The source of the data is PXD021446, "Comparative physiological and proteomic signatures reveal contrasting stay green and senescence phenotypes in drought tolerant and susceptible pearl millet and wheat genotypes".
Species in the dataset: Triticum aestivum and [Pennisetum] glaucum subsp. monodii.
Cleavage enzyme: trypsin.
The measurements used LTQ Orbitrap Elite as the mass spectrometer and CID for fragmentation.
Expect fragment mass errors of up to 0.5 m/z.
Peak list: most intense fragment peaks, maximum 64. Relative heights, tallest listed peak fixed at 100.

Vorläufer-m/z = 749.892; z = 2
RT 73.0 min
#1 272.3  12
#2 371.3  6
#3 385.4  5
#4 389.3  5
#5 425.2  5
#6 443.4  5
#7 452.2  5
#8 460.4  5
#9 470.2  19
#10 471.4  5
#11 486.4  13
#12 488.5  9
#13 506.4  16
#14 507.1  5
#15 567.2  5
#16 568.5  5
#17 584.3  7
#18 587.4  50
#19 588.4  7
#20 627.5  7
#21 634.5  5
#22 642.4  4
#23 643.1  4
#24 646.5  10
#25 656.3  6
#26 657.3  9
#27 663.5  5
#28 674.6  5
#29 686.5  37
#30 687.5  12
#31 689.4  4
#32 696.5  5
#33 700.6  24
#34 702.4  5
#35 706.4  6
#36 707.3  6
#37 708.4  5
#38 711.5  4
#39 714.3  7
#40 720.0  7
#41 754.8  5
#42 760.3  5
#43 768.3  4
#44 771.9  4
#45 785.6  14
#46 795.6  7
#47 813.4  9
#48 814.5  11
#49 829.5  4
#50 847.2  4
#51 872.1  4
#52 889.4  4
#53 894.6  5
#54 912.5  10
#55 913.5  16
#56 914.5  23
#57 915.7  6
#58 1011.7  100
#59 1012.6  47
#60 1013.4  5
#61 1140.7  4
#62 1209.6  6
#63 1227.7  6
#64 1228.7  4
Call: VSN(+0.98)GEPEVVTTIPR
Match confidence: high, 90%
Modified residues: deamidation on N3 | Formula: C64H107N17O24 | Monoisotopic mass: 1497.7675 Da | Explained intensity: 68% | Bonds covered: 11 of 13
Peak labels: {"1011.7": "y9", "587.4": "y5", "1012.6": "y9 13C", "686.5": "y6", "700.6": "y13 2+", "914.5": "y8", "470.2": "b5-H2O", "506.4": "y9 2+", "785.6": "y7", "486.4": "y4", "272.3": "y2", "687.5": "y6 13C", "912.5": "b9", "813.4": "b8", "488.5": "b5", "657.3": "y12 2+", "588.4": "y5 13C", "714.3": "b7", "1227.7": "b12", "915.7": "y8 13C", "1209.6": "b12-H2O", "385.4": "y3", "567.2": "b6-H2O", "460.4": "a5", "1140.7": "y10", "1228.7": "b12 13C"}